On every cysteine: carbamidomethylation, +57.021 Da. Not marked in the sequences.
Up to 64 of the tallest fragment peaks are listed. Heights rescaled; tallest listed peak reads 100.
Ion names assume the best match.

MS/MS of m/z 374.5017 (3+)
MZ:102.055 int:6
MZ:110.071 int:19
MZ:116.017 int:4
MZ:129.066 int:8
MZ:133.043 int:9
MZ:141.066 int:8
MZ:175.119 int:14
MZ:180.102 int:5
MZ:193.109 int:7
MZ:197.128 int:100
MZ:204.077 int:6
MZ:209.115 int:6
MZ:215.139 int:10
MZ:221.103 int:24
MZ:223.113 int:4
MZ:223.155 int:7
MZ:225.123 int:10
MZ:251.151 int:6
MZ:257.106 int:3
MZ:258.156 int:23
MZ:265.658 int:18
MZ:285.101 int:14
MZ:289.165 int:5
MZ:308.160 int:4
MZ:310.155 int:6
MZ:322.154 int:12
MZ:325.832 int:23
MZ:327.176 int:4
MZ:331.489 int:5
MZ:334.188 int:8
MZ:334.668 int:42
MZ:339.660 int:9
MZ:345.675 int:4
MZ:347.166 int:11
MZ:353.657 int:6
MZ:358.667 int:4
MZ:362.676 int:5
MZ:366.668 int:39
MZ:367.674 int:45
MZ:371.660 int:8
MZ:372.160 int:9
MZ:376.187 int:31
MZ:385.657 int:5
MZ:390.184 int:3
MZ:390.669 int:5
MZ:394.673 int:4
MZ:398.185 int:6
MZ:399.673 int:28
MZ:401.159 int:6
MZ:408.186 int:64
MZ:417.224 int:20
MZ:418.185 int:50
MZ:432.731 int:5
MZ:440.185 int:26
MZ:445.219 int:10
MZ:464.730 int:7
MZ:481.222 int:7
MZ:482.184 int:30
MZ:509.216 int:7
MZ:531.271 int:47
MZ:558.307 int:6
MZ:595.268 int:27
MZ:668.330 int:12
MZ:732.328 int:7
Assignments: 175.119 is y1 +R; 322.154 is y2 +M[Oxidation]; 482.184 is y3 +C; 595.268 is y4 +L; 732.328 is y5 +H; 366.668 is y5(2+); 440.185 is y6(2+) +M[Oxidation]; 331.489 is y7(3+) +L; 258.156 is y2-CH4SO; 418.185 is y3-CH4SO; 531.271 is y4-CH4SO; 668.330 is y5-CH4SO; 334.668 is y5-CH4SO(2+); 408.186 is y6-CH4SO(2+); 225.123 is b2-H2O; 372.160 is b3-H2O; 509.216 is b4-H2O; 102.055 is a1; 215.139 is a2; 398.185 is internal LM[Oxidation]H; 110.071 is imm(H); 133.043 is imm(C(cam))
Suggested sequence: ELM[Oxidation]HLCM[Oxidation]R
Certainty: 0.99
Modifications: oxidation on M3 and oxidation on M7; Elemental formula: C44H76N14O14S3; Precursor mass error: +0.5 ppm; Matched intensity: 49%; Backbone bonds with an ion: 7 of 7

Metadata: Instrument: Orbitrap Fusion ETD; fragmentation: HCD. Source: synthetic peptides.